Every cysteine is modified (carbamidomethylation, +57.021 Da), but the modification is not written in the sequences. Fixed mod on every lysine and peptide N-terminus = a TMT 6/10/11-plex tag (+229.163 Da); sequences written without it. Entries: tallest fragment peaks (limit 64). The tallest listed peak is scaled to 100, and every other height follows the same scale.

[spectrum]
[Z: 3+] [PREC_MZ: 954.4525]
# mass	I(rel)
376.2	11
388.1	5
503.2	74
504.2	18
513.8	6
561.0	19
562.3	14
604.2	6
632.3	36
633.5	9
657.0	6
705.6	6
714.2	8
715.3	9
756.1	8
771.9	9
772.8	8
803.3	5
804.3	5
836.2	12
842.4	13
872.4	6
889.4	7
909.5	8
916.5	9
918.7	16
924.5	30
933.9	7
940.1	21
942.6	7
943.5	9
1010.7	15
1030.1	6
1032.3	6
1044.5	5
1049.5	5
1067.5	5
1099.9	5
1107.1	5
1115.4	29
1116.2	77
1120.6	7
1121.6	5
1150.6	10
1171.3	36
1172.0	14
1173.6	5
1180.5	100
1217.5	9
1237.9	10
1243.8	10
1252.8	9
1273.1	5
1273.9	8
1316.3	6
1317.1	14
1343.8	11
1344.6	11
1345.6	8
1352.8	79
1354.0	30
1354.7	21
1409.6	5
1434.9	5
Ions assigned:
- y17 2+, 1180.5
- b3, 503.2
- b4, 632.3
- y16 2+, 1115.4
- y7 2+, 561.0
- b3 isotope, 504.2
- y14 2+, 1010.7
- y2, 562.3
- b6, 842.4
- y11 2+, 836.2
- y1, 376.2
- y18 2+, 1237.9
- b19 2+, 1243.8
- b18 2+, 1150.6
- b7, 943.5
- b4 isotope, 633.5
- y12 2+, 909.5
- y7, 1120.6
- y5, 889.4
- y5-NH3, 872.4
- y7 isotope, 1121.6
- y9, 1409.6
- b2, 388.1
- y6, 1049.5
- b8, 1044.5
- b9-H2O, 1173.6
- y15 2+, 1067.5
- y19 2+, 1273.1
Peptide call: SADEPLTTFCTCEACGNRWK (99%)
Calculated mass: 2860.3348 Da
Share of listed intensity explained: 47%
Cleavages seen: 15 of 19
Protein match: Transcription elongation factor S-II (DST1, P07273)
Protein positions: 288-307
Species: Saccharomyces cerevisiae
Residues the ladder does not order: C10-T11, C12-E13, G16-R18

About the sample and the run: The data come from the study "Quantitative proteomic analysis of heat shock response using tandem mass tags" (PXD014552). The sample comes from Saccharomyces cerevisiae. Experimental condition: run type: fraction series; method: TMT 2-plex, multinotch SPS-MS3, Orbitrap Fusion; fraction: super-fraction 2. Fragment m/z values are accurate only to about 0.5.